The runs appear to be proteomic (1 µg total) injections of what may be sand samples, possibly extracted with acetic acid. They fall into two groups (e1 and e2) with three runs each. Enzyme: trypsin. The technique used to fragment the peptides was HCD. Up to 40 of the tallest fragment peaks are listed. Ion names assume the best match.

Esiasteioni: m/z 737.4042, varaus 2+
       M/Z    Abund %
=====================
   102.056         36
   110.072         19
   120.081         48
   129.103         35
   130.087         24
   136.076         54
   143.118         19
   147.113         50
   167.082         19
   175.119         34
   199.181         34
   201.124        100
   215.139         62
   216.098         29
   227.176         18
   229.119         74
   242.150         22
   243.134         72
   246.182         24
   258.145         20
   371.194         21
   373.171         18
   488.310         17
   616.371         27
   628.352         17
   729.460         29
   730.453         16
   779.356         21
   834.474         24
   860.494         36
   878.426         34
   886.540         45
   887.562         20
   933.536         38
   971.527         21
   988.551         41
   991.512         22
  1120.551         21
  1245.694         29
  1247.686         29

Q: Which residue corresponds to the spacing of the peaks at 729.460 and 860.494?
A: Taking the difference yields 131.034, in agreement with methionine (M), residue mass 131.040.

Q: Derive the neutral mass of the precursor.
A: It comes to 1472.794 Da, via (m/z − 1.00728) × 2.

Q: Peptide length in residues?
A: It contains 13 residues.

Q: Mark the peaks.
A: imm. E 102.056 | y1-H2O 129.103 | y1-NH3 130.087 | y1 147.113 | a2 201.124 | b2 229.119 | y2 246.182 | int. SGI 258.145 | int. LQE 371.194 | b4 373.171 | y4 488.310 | y5 616.371 | y6 729.460 | y7 860.494 | y8-NH3 971.527 | y8 988.551 | y11 1245.694

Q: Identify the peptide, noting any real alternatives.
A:
- VQ[Deamidated]SGIQMLQEIVK - 0.99

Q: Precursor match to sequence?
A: The error is +2.0 ppm, given a calculated m/z of 737.4027.

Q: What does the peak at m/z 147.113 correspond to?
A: That's y1 at m/z 147.113, in other words the last residue (K), charge 1+.

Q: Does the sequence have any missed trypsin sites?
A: None were missed.